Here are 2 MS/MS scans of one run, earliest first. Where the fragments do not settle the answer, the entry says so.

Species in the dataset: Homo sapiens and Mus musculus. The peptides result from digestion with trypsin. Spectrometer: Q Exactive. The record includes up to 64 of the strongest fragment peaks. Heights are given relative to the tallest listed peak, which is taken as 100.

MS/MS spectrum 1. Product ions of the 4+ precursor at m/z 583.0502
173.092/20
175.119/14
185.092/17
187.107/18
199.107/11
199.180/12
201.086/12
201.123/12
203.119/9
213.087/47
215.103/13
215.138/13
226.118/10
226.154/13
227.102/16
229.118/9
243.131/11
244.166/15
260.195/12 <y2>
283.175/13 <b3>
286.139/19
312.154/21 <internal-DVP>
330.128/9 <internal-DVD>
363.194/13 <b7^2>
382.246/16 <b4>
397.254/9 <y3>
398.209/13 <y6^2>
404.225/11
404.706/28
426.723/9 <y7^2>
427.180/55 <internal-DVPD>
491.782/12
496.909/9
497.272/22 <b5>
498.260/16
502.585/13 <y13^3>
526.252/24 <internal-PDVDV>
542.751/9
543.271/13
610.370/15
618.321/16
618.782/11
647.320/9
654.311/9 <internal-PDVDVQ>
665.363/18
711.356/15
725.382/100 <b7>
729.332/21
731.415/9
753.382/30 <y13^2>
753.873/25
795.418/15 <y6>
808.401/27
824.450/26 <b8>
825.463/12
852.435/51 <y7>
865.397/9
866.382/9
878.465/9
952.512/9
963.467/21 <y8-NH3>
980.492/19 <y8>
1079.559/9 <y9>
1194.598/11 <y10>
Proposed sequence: GPKVDIDVPDVDVQGPDWHLK, secure, 99%
Precursor error: -1.4 ppm
Neutral mass: 2328.172 Da
Order not fixed by the main ion series: G1-K3, I6-D7, P9-V11, P16-W18, L20-K21

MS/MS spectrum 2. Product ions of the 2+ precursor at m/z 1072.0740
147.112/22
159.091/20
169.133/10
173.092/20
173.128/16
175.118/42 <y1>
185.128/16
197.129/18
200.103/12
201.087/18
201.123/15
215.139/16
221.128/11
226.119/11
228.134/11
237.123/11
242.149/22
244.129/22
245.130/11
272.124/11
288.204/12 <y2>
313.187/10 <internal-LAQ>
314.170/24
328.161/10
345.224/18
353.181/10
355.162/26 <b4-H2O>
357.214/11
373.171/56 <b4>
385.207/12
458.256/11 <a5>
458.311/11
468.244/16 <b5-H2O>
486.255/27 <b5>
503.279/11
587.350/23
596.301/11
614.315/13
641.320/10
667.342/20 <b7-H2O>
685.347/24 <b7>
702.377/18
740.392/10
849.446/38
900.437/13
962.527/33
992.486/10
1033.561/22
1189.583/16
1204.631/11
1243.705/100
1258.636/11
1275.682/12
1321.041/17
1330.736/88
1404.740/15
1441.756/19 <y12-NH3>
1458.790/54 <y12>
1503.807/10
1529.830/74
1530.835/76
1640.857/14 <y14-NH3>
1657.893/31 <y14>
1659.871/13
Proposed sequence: GISDLAQHYLMRANITAIR, favoured, 75%; alternatively GISDLQAHYLMRANITAIR, outside chance, 10%
The peaks leave doubt about the order of one residue pair.
Neutral mass: 2142.133 Da